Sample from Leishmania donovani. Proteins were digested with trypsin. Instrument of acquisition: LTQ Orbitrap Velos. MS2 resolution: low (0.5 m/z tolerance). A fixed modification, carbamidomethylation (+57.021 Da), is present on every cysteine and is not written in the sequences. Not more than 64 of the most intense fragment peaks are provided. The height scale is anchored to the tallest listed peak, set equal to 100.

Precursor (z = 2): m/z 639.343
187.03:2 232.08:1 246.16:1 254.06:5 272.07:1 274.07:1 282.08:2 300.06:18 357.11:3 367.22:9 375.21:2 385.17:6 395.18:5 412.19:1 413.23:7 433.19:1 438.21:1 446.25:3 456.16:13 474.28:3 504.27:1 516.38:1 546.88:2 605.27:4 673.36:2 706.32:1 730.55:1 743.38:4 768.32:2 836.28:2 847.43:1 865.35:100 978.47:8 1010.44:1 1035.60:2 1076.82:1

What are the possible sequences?
- EGIIPYTEVTR, probability 99%

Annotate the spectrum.
b2+ = 187.03; a3+ = 272.07; b3-H2O+ = 282.08; b3+ = 300.06; y3-H2O+ = 357.11; y3+ = 375.21; a4+ = 385.17; b4-H2O+ = 395.18; b4+ = 413.23; y4+ = 504.27; y5+ = 605.27; y7-H2O+ = 847.43; y7+ = 865.35; y8+ = 978.47

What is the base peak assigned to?
The identity of the m/z 865.35 peak is y7+: the last 7 residues (PYTEVTR), charge 1+.